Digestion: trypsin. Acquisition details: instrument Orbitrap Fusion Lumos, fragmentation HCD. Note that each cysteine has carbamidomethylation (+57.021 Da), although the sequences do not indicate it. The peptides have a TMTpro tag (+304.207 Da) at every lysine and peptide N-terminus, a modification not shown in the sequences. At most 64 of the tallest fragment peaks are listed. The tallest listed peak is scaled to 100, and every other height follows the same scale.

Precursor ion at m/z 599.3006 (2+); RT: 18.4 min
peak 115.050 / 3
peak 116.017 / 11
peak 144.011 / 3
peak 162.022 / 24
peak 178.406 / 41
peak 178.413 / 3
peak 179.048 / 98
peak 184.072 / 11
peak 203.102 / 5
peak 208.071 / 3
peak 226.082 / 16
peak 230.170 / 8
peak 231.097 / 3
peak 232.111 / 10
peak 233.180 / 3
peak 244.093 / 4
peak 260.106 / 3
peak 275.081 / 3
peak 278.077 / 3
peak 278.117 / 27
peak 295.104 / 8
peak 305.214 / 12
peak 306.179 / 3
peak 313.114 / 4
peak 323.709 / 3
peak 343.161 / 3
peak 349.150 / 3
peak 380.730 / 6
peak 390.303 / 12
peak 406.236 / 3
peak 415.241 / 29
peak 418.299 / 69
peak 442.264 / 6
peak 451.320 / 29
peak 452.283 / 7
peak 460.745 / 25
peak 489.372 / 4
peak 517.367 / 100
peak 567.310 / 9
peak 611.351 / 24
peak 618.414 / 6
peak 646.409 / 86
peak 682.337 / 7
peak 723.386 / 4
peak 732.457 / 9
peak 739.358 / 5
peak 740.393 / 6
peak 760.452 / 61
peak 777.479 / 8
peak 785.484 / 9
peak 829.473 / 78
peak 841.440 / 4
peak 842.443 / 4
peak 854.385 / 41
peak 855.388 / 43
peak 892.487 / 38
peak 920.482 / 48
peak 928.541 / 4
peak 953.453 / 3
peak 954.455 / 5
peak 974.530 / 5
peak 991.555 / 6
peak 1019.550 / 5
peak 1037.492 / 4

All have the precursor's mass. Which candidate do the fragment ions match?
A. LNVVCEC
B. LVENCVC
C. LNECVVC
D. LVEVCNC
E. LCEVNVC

B
Counting the matched b and y ions gives 3 for A, 8 for B, 5 for C, 5 for D and 5 for E.

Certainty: near certain, 99%
Fragment matches: 179.048: y1, 278.117: y2, 418.299: b1, 517.367: b2, 646.409: b3, 760.452: b4, 920.482: b5, 1019.550: b6, 260.106: y2-H2O, 390.303: a1, 489.372: a2, 618.414: a3, 732.457: a4, 892.487: a5, 991.555: a6, 226.082: internal EN-H2O, 244.093: internal EN, 275.081: internal NC, 343.161: internal VEN, 305.214: intact tag